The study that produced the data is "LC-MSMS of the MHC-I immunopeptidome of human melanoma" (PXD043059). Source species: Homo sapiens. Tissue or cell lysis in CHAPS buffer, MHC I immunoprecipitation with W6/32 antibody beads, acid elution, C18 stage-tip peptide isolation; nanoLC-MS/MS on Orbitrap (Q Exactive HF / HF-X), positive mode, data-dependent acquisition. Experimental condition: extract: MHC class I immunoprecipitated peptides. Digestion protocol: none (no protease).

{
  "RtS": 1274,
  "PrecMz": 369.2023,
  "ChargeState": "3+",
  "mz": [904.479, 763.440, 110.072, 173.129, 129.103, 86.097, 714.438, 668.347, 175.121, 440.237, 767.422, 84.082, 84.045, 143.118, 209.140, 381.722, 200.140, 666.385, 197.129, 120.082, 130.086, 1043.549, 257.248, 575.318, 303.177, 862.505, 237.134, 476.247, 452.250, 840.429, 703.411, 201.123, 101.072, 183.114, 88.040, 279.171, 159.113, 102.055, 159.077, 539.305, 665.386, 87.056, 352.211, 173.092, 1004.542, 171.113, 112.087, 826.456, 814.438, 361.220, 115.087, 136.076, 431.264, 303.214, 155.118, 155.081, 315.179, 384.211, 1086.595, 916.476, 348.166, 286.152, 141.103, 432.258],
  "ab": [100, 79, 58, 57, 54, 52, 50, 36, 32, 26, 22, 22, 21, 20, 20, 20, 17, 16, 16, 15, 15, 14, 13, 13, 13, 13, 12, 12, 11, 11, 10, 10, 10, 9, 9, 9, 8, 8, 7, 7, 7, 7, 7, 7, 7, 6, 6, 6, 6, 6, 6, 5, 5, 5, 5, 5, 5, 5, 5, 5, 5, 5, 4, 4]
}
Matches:
* TTAEKVDSVR (high, 90%)
Mods: none | Theoretical neutral mass: 1104.5775 Da | Bonds covered: 7 of 9 | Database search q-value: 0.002 | Measured neutral mass: 1104.585 Da | Order taken from the database: A3-E4, S8-V9
Fragment ions:
ion	m/z
y1	175.121
y3	361.220
y4	476.247
y5	575.318
y6	703.411
y6++	352.211
y8++	452.250
y9	1004.542
y7-H2O	814.438
immonium E-H2O	84.045
immonium K-NH3	84.082
immonium D	88.040
immonium E	102.055
immonium R-NH3	112.087